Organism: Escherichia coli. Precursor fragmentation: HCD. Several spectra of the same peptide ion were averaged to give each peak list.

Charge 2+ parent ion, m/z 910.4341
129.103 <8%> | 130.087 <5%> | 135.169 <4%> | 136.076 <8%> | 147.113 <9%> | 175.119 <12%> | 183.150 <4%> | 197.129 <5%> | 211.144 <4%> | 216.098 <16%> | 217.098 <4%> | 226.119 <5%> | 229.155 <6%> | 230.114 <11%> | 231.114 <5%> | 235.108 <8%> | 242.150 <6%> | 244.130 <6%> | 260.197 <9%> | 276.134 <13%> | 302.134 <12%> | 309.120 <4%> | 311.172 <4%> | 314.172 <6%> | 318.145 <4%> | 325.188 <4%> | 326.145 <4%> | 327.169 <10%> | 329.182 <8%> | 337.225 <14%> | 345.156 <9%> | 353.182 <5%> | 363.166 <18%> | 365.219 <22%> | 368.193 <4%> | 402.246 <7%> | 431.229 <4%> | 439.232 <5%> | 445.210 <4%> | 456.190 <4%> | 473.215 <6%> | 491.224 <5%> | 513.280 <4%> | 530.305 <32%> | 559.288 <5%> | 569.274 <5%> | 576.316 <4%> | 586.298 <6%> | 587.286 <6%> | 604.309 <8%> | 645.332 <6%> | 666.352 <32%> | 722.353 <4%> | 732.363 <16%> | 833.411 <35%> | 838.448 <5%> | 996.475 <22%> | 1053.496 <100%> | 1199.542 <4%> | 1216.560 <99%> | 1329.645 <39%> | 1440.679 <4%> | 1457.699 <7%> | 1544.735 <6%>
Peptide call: GAFSQLYGYTSDQGGIR
ID confidence: 99%
Mods: none | Formula: C80H118N22O27 | Calculated mass: 1818.8537 Da | Explained intensity: 69%
Ions assigned: 136.076 is imm Y, 175.119 is y1, 216.098 is int. SQ, 217.098 is int. FS-H2O, 235.108 is int. FS, 242.150 is int. QL, 276.134 is b3, 311.172 is int. SQL-H2O, 329.182 is int. SQL, 345.156 is b4-H2O, 363.166 is b4, 402.246 is y4, 473.215 is b5-H2O, 491.224 is b5, 513.280 is y5-NH3, 530.305 is y5, 576.316 is a6, 586.298 is b6-H2O, 587.286 is b6-NH3, 604.309 is b6, 645.332 is y6, 732.363 is y7, 833.411 is y8, 996.475 is y9, 1053.496 is y10, 1199.542 is y11-NH3, 1216.560 is y11, 1329.645 is y12, 1440.679 is y13-NH3, 1457.699 is y13, 1544.735 is y14